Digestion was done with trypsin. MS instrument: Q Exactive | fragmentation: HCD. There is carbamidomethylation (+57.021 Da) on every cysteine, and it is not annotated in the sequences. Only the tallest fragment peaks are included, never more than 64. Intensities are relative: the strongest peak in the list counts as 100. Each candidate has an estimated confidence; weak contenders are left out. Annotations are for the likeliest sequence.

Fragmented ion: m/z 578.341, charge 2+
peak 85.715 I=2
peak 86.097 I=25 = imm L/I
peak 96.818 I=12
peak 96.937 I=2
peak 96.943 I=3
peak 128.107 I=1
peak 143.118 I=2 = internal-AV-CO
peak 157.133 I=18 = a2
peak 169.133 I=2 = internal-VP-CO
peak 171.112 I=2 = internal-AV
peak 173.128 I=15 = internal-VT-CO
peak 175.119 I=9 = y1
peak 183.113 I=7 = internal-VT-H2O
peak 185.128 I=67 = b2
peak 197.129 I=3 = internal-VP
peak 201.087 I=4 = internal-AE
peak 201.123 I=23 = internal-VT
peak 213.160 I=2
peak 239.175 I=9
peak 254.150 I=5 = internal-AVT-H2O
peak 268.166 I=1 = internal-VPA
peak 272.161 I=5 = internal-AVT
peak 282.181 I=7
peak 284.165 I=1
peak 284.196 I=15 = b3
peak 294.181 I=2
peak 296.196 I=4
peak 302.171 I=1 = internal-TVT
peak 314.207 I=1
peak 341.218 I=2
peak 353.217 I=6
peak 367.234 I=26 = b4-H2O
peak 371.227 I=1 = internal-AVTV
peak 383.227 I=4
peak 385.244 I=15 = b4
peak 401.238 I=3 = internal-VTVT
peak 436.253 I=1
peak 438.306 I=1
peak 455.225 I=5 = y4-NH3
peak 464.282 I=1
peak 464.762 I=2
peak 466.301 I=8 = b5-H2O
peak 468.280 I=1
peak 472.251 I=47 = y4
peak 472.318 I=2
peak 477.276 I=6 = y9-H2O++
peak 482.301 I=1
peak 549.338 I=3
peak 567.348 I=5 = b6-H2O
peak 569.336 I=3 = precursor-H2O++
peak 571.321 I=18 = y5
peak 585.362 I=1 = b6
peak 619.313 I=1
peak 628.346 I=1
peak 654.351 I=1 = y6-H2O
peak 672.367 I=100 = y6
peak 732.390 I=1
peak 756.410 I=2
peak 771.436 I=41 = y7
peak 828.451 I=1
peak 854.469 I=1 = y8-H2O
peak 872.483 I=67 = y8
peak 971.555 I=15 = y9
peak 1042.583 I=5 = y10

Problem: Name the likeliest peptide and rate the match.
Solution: LAVTVTVPAER
Confidence: 99%